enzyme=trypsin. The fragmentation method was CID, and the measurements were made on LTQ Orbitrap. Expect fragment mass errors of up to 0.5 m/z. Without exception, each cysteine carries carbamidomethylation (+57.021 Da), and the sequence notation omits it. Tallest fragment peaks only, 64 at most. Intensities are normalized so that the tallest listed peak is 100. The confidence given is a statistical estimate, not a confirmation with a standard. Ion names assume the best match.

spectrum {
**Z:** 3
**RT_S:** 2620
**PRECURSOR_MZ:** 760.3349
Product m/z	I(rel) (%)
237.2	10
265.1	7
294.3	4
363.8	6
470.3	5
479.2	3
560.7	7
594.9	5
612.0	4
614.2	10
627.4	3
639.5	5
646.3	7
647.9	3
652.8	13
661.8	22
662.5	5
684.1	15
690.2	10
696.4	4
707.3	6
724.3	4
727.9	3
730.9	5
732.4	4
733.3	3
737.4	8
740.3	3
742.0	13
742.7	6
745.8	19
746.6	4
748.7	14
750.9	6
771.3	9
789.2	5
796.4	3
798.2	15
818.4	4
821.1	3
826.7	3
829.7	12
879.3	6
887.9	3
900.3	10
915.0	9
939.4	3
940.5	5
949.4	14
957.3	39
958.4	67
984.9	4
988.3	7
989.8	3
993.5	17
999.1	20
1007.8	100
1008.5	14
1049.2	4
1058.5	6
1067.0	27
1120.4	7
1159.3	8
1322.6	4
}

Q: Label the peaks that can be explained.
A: 684.1 = y6; 771.3 = y7 +S; 900.3 = y8 +E; 957.3 = y9 +G; 479.2 = y9 2+; 1120.4 = y10 +Y; 560.7 = y10 2+; 646.3 = y12 2+ +GN; 829.7 = y15 2+ +HTE; 879.3 = y16 2+ +V; 915.0 = y17 2+ +A; 958.4 = y18 2+ +S; 1007.8 = y19 2+ +V; 265.1 = b2 +TY; 988.3 = b9; 1159.3 = b11 +GN; 1322.6 = b12 +Y; 661.8 = b12 2+; 690.2 = b13 2+ +G; 798.2 = b15 2+ +ES; 826.7 = b16 2+ +G; 993.5 = b19 2+ +M[Oxidation]DA; 1067.0 = b20 2+ +F; 939.4 = y9-H2O; 999.1 = y19-H2O 2+; 740.3 = b7-H2O; 652.8 = b12-H2O 2+; 745.8 = b14-H2O 2+; 789.2 = b15-H2O 2+

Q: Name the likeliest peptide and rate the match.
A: {"TYVSAVHTEGNYGESGM[Oxidation]DAFK": 0.99}

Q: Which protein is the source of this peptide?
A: Metabotropic glutamate receptor 1 (Grm1, P97772), residues 225 to 245.

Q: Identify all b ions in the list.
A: b2, b9, b11, b12, b13, b15, b16, b19 and b20.

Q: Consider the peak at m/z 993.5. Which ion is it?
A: The ion b19 2+ gives the peak at m/z 993.5; it corresponds to the first 19 residues (TYVSAVHTEGNYGESGMDA), charge 2+.